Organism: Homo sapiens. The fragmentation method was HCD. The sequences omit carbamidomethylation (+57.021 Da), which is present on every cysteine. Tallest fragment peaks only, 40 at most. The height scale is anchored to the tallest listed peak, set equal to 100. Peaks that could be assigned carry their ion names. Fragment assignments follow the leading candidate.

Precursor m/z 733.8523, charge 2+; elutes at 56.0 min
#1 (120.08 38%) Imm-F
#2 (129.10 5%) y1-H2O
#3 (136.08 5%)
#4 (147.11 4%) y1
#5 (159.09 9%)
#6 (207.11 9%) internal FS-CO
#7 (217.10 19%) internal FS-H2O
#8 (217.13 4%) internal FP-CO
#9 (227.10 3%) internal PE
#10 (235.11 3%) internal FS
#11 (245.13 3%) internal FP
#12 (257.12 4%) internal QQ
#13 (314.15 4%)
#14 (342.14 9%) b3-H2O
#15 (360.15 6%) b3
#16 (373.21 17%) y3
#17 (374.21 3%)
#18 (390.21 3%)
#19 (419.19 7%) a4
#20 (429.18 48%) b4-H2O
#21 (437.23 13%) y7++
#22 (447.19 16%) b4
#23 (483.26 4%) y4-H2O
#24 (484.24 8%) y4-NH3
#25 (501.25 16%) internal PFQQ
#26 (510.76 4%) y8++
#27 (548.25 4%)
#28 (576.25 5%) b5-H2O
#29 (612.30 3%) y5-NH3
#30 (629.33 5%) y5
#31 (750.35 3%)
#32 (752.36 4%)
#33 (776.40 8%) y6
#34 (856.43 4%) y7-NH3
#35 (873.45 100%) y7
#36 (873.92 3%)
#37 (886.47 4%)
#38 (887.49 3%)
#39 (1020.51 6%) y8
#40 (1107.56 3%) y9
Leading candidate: [Gln->pyro-Glu]-QTFSFPFQQPEK
P(correct): 99%
Runners-up: n/a
Elemental formula: C70H95N15O20 | Monoisotopic mass: 1465.6878 Da | Explained intensity: 89% | Backbone bonds with an ion: 7 of 11 | Source protein: Meckelin (TMEM67, Q5HYA8) | Residues: 37-48 | Precursor neutral mass: 1465.690 Da